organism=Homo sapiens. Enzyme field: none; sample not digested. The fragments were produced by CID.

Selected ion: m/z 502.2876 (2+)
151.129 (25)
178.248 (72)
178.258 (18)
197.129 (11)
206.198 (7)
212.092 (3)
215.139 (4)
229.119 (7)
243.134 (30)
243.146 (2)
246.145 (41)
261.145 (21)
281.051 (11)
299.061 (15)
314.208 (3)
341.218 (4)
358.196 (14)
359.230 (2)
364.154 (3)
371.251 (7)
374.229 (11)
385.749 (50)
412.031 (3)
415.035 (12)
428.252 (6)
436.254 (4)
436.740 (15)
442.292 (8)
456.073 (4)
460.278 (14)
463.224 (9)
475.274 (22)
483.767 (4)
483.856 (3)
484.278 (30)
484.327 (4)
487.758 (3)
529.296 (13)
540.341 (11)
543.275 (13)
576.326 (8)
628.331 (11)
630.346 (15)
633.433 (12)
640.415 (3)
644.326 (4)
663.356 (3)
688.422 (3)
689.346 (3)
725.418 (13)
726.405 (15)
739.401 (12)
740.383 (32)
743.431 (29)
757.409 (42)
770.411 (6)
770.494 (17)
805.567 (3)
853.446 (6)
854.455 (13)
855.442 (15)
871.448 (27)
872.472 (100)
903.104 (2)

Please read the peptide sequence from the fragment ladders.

The precursor is at m/z 502.2876, its charge is 2+, and its neutral mass is 1002.561 Da.

y series (read from the C-terminus; start 19.018, water plus a proton):
y2 261.145: +242.127 = perhaps E + L/I, or K + N (order unknown)
y3 374.229: +113.084 = L/I
y4 475.274: +101.045 = T
y5 576.326: +101.052 = T
y6 663.356: +87.030 = S
What is left from the last y ion to MH+: 340.21 = an unresolved gap

b series, N-terminal end first, starting from the mass of a proton (1.007):
b? 341.218: +340.211 = an unresolved gap
b? 428.252: +87.034 = S
b? 529.296: +101.044 = T
b? 630.346: +101.050 = T
b? 743.431: +113.085 = L/I
b? 872.472: +129.041 = E
From the last b ion to the whole peptide (MH+, less water): 113.09 = L/I

So far the sequence reads (340.211 Da)STTLEL, with masses in place of the unread parts. L stands for leucine or isoleucine, which have the same mass.

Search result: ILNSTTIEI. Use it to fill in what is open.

ILN accounts for the 340.211 gap (calc. 340.211).
Total: 1002.560 Da calculated, 1002.561 Da from the precursor.

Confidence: 0.99
Peak annotations: 872.472 = b8, 243.134 = y2-H2O, 743.431 = b7, 475.274 = y4, 261.145 = y2, 726.405 = b7-NH3, 855.442 = b8-NH3, 630.346 = b6, 725.418 = b7-H2O, 854.455 = b8-H2O, 529.296 = b5, 374.229 = y3, 576.326 = y5, 428.252 = b4, 341.218 = b3, 663.356 = y6
Further peaks fit a co-eluting peptide: TLVDNTINL, 2+, precursor 501.78. Ions: 215.139 = b2, 246.145 = y2, 314.208 = b3, 359.230 = y3, 460.278 = y4, 543.275 = b5, 644.326 = b6, 689.346 = y6, 757.409 = b7, 871.448 = b8